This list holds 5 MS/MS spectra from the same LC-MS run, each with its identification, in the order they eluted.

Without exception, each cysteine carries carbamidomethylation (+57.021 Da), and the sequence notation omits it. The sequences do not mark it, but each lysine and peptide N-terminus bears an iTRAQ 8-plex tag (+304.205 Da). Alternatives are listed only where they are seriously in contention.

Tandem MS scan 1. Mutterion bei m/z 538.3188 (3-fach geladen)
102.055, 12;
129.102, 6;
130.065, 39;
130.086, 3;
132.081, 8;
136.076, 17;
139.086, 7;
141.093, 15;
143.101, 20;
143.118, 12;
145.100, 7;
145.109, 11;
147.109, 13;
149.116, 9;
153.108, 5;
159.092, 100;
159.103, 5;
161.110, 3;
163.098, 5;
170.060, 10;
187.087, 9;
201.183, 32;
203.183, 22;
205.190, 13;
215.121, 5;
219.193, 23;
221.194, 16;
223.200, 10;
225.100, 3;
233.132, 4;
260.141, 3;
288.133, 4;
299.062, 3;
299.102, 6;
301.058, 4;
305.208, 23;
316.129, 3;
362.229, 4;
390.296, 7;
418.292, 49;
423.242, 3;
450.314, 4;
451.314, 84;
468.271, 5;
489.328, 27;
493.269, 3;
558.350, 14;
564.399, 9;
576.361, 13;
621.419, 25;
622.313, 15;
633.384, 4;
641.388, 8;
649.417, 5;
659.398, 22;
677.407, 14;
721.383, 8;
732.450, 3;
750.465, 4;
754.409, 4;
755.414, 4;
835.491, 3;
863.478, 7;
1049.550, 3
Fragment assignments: 451.314 (y(1) +K) | 564.399 (y(2) +I) | 621.419 (y(3) +G) | 750.465 (y(4) +E) | 418.292 (b(1) +I) | 489.328 (b(2) +A) | 576.361 (b(3) +S) | 677.407 (b(4) +T) | 863.478 (b(5) +W) | 1049.550 (b(7) +EG) | 732.450 (y(4)-H2O) | 558.350 (b(3)-H2O) | 659.398 (b(4)-H2O) | 390.296 (a(1)) | 649.417 (a(4)) | 835.491 (a(5)) | 288.133 (int(TW)) | 316.129 (int(WE)) | 102.055 (imm. E) | 159.092 (imm. W) | 305.208 (tag ion)
Sequence: IASTWEGIK (near certain, 99%)
PTMs: only the fixed ones
Explained intensity: 51%
Taxon: Microcystis aeruginosa
Precursor neutral mass: 1611.935 Da
Order not fixed by the main ion series: none

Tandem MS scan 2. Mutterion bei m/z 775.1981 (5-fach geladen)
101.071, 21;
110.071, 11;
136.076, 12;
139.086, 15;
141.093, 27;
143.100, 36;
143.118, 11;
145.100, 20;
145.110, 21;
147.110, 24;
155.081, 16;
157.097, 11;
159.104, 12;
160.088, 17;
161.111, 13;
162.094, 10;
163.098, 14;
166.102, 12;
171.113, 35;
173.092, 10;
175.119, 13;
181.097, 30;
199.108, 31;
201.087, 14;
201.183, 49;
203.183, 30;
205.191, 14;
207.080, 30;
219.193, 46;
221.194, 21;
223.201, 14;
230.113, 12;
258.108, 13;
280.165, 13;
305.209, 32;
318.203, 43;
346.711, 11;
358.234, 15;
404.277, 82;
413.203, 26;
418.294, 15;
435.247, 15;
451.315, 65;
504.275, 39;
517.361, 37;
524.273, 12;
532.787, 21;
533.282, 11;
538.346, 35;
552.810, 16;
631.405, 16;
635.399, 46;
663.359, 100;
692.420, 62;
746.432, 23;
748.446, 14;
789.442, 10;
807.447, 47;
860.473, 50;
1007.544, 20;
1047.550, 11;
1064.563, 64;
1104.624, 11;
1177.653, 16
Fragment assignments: 451.315 (y(1) +K) | 538.346 (y(2) +S) | 635.399 (y(3) +P) | 318.203 (y(3)++) | 692.420 (y(4) +G) | 346.711 (y(4)++) | 807.447 (y(5) +D) | 1104.624 (y(8) +PTV) | 552.810 (y(8)++) | 404.277 (b(1) +V) | 517.361 (b(2) +I) | 631.405 (b(3) +N) | 746.432 (b(4) +D) | 860.473 (b(5) +N) | 1007.544 (b(6) +F) | 1064.563 (b(7) +G) | 1177.653 (b(8) +L) | 789.442 (y(5)-H2O) | 143.118 (int(GL-CO)) | 155.081 (int(GP)) | 171.113 (int(GL)) | 173.092 (int(TA)) | 181.097 (int(PT-H2O)) | 199.108 (int(PT)) | 201.087 (int(AE)) | 230.113 (int(TQ)) | 258.108 (int(AEG)) | 413.203 (int(PTVD)) | 101.071 (imm. Q) | 110.071 (imm. H) | 305.209 (tag ion)
Sequence: VINDNFGLAEGLM[Oxidation]TTVHSM[Oxidation]TATQPTVDGPSK (very likely, 90%)
PTMs: oxidation on M13 and oxidation on M19
Explained intensity: 56%
Taxon: Microcystis aeruginosa
Precursor neutral mass: 3870.954 Da
Order not fixed by the main ion series: A9-Q23, P24-V26

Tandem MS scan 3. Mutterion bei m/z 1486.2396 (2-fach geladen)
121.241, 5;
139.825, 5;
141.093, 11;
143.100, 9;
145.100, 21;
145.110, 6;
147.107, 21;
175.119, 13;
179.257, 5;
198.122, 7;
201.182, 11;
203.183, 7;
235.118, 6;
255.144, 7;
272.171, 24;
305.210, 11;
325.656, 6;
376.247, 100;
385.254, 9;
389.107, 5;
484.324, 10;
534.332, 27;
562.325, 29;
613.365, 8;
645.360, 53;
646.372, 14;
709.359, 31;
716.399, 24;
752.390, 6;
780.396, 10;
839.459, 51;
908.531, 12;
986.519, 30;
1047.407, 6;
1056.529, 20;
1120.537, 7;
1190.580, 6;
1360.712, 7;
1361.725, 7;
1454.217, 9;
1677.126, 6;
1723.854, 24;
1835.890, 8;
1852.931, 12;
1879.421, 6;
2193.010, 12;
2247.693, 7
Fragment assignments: 175.119 (y(1) +R) | 272.171 (y(2) +P) | 385.254 (y(3) +L) | 484.324 (y(4) +V) | 613.365 (y(5) +E) | 839.459 (y(7) +PE) | 986.519 (y(8) +F) | 1360.712 (y(11) +NFI) | 1723.854 (y(14) +PHE) | 376.247 (b(1) +A) | 562.325 (b(2) +W) | 709.359 (b(3) +M[Oxidation]) | 780.396 (b(4) +A) | 1120.537 (b(7) +PQD) | 255.144 (y(2)-NH3) | 645.360 (b(3)-CH4SO) | 716.399 (b(4)-CH4SO) | 1056.529 (b(7)-CH4SO) | 534.332 (a(2)) | 235.118 (int(PH)) | 305.210 (tag ion) | 1361.725 (y(11) isotope)
Sequence: AWM[Oxidation]APQDQPHENFIFPEEVLPR (near certain, 99%)
PTMs: oxidation on M3
Explained intensity: 70%
Taxon: Microcystis aeruginosa
Precursor neutral mass: 2970.465 Da
Order not fixed by the main ion series: P5-D7, P9-E11, N12-I14, P16-E17

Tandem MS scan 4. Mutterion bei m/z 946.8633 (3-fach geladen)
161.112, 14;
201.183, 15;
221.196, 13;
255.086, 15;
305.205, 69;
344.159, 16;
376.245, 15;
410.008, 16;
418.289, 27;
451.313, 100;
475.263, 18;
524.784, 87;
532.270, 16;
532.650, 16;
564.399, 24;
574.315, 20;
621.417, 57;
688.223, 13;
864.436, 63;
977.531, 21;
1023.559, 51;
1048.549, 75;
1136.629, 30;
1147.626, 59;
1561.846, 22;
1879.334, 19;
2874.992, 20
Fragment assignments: 451.313 (y(1) +K) | 564.399 (y(2) +L) | 621.417 (y(3) +G) | 1023.559 (y(7)) | 1136.629 (y(8) +I) | 376.245 (b(1) +A) | 864.436 (b(5)) | 977.531 (b(6) +I) | 1048.549 (b(7) +A) | 1147.626 (b(8) +V) | 1561.846 (y(13)-NH3)
Sequence: AMLEDIAVLTGGQVISEDAGLK (very likely, 90%)
PTMs: only the fixed ones
Explained intensity: 57%
Taxon: Microcystis aeruginosa
Precursor neutral mass: 2837.568 Da
Order not fixed by the main ion series: M2-D5, L9-V14, S16-A19

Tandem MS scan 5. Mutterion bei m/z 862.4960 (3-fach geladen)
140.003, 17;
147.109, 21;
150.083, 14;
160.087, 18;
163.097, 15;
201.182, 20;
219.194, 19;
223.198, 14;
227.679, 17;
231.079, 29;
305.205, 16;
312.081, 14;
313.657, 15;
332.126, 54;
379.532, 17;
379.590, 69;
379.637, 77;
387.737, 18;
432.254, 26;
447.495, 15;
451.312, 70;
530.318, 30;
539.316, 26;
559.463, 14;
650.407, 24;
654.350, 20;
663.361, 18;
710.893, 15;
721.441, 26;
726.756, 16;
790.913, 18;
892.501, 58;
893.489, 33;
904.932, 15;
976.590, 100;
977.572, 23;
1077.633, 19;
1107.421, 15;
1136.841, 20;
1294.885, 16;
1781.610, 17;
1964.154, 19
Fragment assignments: 451.312 (y(1) +K) | 650.407 (y(3) +QA) | 892.501 (y(6) +GNA) | 721.441 (b(4)) | 976.590 (b(7) +AAI) | 1077.633 (b(8) +T)
Sequence: TTLTAAITM[Oxidation]TLAALGNAQAK (very likely, 90%)
PTMs: oxidation on M9
Explained intensity: 27%
Taxon: Microcystis aeruginosa
Precursor neutral mass: 2584.466 Da
Order not fixed by the main ion series: T1-T4, A5-I7, M9-L14, G15-A17, Q18-A19

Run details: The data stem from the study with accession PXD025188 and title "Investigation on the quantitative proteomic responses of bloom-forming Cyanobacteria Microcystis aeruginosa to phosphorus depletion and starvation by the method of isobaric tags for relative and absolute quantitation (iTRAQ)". The sample was obtained from Microcystis aeruginosa. Cells ground in liquid nitrogen, TCA/acetone precipitation, SDT lysis, FASP trypsin digestion, 8-plex iTRAQ labelling, pooled, SCX fractionation into 15 fractions, C18 nanoLC-MS/MS (60 min) on Q Exactive, positive mode, top-10 HCD. Sample conditions: strain: FACHB-905; material: cells; medium: BG-11 with varied phosphorus; time: 7 days; mixed conditions: phosphorus 5.4 mg/L (2 replicates), 0.054 mg/L (3 replicates), 0 mg/L (3 replicates); fraction: SCX fraction 7. Peptides were produced with trypsin as the protease. Spectra were recorded on Q Exactive HF using HCD fragmentation.